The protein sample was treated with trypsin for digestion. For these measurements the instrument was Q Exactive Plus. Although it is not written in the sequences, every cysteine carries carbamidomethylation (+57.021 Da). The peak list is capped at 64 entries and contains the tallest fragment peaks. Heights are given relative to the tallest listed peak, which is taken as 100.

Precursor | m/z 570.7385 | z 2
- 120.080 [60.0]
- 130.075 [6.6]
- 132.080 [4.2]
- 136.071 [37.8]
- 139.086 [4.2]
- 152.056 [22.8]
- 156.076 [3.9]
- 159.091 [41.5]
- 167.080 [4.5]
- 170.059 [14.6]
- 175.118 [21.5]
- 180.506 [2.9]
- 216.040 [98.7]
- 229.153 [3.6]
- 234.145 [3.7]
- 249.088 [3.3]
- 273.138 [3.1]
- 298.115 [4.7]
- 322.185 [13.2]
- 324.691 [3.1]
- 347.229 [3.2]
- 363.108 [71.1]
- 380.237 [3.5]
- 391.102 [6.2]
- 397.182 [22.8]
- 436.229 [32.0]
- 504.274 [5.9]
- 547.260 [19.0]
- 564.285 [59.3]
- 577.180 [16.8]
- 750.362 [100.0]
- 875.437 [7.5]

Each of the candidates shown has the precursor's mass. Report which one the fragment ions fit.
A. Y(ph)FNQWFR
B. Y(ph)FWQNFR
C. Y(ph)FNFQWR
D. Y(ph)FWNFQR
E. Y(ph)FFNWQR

B, Y(ph)FWQNFR. Looking at matched b and y ions, we get 4 for A, 7 for B, 3 for C, 5 for D and 3 for E.

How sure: 0.98
Fragment ions:
ion	m/z
y1	175.118
y2	322.185
y3	436.229
y4	564.285
y5	750.362
b2	391.102
b3	577.180
y4-NH3	547.260
a1	216.040
a2	363.108
imm(F)	120.080
imm(W)	159.091